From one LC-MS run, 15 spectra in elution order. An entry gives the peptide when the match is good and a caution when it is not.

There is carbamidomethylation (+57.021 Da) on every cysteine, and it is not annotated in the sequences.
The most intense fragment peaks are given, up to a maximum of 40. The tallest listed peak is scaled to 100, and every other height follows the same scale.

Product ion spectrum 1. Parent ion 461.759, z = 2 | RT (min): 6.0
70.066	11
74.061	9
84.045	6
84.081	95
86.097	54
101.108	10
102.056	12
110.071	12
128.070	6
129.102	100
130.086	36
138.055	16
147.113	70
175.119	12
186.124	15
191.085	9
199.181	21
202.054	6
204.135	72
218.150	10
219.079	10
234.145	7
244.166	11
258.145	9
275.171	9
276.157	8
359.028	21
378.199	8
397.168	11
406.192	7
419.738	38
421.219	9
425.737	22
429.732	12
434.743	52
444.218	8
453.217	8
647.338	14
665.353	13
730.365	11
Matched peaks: nothing assigned
Top hit: no reliable match

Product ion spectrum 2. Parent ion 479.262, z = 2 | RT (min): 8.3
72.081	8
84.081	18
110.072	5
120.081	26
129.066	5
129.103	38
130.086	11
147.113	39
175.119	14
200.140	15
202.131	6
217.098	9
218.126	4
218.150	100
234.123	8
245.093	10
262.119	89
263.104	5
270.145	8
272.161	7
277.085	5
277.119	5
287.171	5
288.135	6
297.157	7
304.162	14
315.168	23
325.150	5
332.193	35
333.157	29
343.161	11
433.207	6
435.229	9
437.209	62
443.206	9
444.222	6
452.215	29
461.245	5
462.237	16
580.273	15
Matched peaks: nothing assigned
Top hit: no confident match

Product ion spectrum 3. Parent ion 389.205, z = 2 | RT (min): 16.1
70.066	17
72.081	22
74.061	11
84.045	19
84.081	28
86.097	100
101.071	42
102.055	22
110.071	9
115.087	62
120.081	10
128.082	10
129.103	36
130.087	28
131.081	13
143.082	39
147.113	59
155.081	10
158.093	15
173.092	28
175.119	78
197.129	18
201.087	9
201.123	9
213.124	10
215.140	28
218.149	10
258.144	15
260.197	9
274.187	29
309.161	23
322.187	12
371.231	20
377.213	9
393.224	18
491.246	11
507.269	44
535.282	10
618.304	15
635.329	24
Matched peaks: [(175.119, "y1"), (322.187, "y2"), (393.224, "y3"), (507.269, "y4"), (635.329, "y5"), (143.082, "b2"), (158.093, "y1-NH3"), (618.304, "y5-NH3"), (115.087, "a2"), (84.045, "immonium Q-NH3"), (101.071, "immonium Q"), (120.081, "immonium F")]
Top hit: AAQNAFR
Confidence in the match: 0.90
Lower-ranked matches: none found

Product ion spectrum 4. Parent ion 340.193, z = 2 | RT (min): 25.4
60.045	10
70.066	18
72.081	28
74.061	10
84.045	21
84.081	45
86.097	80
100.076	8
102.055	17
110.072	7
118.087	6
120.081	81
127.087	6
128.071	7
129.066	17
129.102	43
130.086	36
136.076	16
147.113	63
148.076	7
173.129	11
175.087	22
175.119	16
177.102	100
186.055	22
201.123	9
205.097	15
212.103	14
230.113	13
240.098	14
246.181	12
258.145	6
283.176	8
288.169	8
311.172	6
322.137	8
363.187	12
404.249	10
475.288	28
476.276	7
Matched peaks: nothing assigned
Top hit: unassigned

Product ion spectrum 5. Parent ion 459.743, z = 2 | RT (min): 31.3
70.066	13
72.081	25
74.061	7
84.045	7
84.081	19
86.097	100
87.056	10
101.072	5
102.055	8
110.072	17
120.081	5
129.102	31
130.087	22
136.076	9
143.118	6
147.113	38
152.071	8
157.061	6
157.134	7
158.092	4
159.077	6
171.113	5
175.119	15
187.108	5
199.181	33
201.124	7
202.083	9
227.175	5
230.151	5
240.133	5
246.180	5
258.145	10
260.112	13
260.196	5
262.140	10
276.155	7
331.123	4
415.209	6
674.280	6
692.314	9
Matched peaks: [(147.113, "y1"), (276.155, "y2"), (692.314, "y6"), (227.175, "b2"), (129.102, "y1-H2O"), (130.087, "y1-NH3"), (258.145, "y2-H2O"), (199.181, "a2"), (74.061, "immonium T"), (84.045, "immonium E-H2O"), (84.081, "immonium K-NH3"), (86.097, "immonium L/I"), (102.055, "immonium E")]
Top hit: ILDATEEK
Confidence in the match: 0.45
Lower-ranked matches: none found

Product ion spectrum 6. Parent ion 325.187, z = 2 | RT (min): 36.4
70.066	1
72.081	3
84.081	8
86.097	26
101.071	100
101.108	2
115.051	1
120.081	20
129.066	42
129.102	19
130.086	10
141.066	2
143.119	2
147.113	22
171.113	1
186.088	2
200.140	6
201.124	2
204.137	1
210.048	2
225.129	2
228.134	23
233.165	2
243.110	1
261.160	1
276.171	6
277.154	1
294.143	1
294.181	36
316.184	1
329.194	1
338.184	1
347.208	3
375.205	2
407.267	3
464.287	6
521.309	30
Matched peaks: [(147.113, "y1"), (294.181, "y2"), (407.267, "y3"), (464.287, "y4"), (521.309, "y5"), (261.160, "y5++"), (129.066, "b2"), (186.088, "b3"), (243.110, "b4"), (129.102, "y1-H2O"), (130.086, "y1-NH3"), (276.171, "y2-H2O"), (277.154, "y2-NH3"), (338.184, "b5-H2O"), (101.071, "a2"), (316.184, "parent-H2O++"), (115.051, "internal GG"), (143.119, "internal GI-CO"), (171.113, "internal GI"), (228.134, "internal GGI"), (375.205, "internal GGIF"), (84.081, "immonium K-NH3"), (86.097, "immonium L/I"), (101.108, "immonium K"), (120.081, "immonium F")]
Top hit: GAGGIFK
Confidence in the match: 0.85
Lower-ranked matches: none found

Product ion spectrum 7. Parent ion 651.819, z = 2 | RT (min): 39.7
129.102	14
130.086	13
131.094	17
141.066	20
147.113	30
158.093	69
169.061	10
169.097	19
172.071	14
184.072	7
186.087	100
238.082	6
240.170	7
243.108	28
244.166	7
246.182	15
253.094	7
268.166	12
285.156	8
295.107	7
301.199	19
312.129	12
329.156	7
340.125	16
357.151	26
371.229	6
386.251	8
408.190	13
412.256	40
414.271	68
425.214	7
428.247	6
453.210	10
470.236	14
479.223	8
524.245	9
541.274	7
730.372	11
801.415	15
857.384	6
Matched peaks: nothing assigned
Top hit: no reliable match

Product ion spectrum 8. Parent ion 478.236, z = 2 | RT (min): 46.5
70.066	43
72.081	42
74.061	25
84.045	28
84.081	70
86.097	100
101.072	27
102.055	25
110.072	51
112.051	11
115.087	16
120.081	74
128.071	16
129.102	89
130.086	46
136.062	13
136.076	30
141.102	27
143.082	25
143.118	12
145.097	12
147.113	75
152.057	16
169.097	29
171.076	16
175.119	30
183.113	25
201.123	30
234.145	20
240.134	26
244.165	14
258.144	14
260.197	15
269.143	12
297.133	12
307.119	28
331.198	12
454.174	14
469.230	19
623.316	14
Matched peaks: [(147.113, "y1"), (234.145, "y2"), (623.316, "y6"), (129.102, "y1-H2O"), (130.086, "y1-NH3"), (101.072, "a1"), (469.230, "parent-H2O++"), (84.045, "immonium Q-NH3"), (84.081, "immonium K-NH3"), (120.081, "immonium F")]
Top hit: QGFGGQFSK
Confidence in the match: 0.70
Lower-ranked matches: none found

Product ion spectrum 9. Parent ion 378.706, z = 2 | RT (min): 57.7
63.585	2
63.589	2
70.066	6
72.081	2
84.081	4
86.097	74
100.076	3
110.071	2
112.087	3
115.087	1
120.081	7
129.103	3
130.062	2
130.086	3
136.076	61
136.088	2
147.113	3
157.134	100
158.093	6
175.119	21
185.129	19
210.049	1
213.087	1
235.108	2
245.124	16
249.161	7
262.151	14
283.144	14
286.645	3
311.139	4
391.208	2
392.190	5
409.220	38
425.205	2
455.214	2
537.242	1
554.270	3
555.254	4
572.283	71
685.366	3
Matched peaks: nothing assigned
Top hit: unassigned

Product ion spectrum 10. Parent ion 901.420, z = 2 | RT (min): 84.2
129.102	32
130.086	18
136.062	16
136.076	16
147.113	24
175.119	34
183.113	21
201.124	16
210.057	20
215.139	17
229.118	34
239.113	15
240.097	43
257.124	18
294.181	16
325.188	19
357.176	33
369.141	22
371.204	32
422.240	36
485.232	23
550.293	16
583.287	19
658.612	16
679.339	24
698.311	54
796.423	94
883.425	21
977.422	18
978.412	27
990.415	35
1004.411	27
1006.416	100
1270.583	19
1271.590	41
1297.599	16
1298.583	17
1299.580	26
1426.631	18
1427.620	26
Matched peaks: nothing assigned
Top hit: not identified

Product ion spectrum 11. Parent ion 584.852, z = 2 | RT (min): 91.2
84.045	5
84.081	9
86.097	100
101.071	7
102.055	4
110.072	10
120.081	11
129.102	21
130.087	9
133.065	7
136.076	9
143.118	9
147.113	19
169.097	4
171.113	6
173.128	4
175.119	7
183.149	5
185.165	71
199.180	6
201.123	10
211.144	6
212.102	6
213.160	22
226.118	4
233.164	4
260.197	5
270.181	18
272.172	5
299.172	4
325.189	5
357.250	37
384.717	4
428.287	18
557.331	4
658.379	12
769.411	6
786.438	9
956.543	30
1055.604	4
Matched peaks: nothing assigned
Top hit: no confident match

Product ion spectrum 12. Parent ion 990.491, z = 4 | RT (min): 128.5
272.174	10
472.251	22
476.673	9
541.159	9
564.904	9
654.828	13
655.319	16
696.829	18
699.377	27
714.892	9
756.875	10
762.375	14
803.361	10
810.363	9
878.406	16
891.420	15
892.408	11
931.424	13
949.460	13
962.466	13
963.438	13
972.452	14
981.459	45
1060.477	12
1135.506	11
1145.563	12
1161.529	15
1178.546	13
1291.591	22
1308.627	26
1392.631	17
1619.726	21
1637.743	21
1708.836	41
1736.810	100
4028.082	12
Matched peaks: nothing assigned
Top hit: not identified

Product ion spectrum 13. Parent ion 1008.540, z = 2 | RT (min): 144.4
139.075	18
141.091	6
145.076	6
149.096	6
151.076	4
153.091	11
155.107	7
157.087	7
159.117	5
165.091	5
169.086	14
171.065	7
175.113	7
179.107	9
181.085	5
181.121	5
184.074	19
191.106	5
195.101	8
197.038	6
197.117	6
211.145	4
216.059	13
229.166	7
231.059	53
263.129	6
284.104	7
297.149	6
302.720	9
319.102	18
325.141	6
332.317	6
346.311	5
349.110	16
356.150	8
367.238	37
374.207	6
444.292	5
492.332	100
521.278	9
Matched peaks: nothing assigned
Top hit: not identified

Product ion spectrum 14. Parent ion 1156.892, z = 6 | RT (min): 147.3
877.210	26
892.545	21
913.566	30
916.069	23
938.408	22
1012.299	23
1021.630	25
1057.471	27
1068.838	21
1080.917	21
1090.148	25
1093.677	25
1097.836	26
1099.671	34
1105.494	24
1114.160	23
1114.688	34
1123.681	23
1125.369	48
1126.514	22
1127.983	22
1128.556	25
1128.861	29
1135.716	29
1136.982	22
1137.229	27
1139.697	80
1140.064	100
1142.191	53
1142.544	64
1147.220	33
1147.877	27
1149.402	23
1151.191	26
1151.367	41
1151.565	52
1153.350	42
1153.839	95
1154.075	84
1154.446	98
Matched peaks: nothing assigned
Top hit: unknown

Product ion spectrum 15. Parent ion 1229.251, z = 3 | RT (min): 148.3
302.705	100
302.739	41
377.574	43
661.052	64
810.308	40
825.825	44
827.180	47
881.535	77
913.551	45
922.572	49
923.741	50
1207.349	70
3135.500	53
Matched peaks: [(913.551, "y8")]
Top hit: TYYFCTDTGKEMELWMKAM(ox)LDAALVQTEPVK
Confidence in the match: 0.20
Lower-ranked matches: TYYFCTDTGKEMELWM(ox)KAMLDAALVQTEPVK, 0.15; TYYFCTDTGKEM(ox)ELWMKAMLDAALVQTEPVK, 0.10
Positional isomers that this scan does not fully resolve.

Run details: The study covers Caenorhabditis elegans and Homo sapiens. Digest: trypsin. The fragmentation method was HCD, and the measurements were made on Q Exactive HF.